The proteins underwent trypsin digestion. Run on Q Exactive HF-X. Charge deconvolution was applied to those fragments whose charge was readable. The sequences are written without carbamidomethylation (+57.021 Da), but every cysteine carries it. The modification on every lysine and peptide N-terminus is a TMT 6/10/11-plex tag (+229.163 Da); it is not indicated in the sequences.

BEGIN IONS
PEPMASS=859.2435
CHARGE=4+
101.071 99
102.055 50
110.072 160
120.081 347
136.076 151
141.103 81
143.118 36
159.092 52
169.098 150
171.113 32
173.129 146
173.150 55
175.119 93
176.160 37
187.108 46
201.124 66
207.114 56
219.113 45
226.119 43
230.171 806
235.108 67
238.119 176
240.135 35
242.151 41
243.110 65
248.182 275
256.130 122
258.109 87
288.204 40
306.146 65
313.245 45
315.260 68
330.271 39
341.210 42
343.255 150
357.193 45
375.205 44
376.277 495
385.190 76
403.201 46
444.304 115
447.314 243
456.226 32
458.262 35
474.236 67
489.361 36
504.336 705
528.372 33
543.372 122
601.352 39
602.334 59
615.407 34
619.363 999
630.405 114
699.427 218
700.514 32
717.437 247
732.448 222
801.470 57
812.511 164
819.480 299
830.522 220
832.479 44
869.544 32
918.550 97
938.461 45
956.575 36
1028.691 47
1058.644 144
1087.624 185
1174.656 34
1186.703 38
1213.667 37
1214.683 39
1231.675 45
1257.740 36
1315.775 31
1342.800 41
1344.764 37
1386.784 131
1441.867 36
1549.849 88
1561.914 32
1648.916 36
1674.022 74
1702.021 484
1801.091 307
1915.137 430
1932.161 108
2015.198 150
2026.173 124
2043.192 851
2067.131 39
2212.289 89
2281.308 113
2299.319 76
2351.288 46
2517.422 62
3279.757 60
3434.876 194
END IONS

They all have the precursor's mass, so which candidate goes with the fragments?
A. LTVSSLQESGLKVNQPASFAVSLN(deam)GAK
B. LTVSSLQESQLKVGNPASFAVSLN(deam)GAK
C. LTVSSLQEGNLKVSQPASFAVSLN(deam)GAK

A
b and y ions that find a matching peak: 21 for A, 16 for B and 16 for C.

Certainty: firm, 99%
Interpreted peaks: 101.07: Q immonium; 102.06: E immonium; 120.08: F immonium; 141.10: int(PA-CO); 143.12: int(GL-CO); 169.10: int(PA); 171.11: int(GL); 173.13: int(TV-CO); 187.11: int(VS); 201.12: int(TV); 207.11: int(SF-CO); 219.11: int(FA); 226.12: int(QP); 230.17: intact tag; 235.11: int(SF); 238.12: int(PAS-H2O); 242.15: int(LQ); 243.11: int(NQ); 256.13: int(PAS); 258.11: int(QE); 306.15: int(ASF); 315.26: a1; 343.26: b1; 376.28: y1; 403.20: int(PASF); 444.30: b2; 447.31: y2; 474.24: int(PASFA); 504.34: y3; 528.37: int(GLK); 543.37: b3; 601.35: y4-H2O; 602.33: y4-NH3; 615.41: int(SGLK); 619.36: y4; 630.41: b4; 699.43: b5-H2O; 717.44: b5; 732.45: y5; 801.47: y6-H2O; 812.51: b6-H2O; 819.48: y6; 830.52: b6; 918.55: y7; 1087.62: b8; 1174.66: b9; 1213.67: b10-H2O; 1214.68: b19-NH3²⁺; 1231.68: b10; 1344.76: b11; 1674.02: a12; 1702.02: b12; 1801.09: b13; 1915.14: b14; 2015.20: a15; 2026.17: b15-NH3; 2043.19: b15; 2281.31: b18-NH3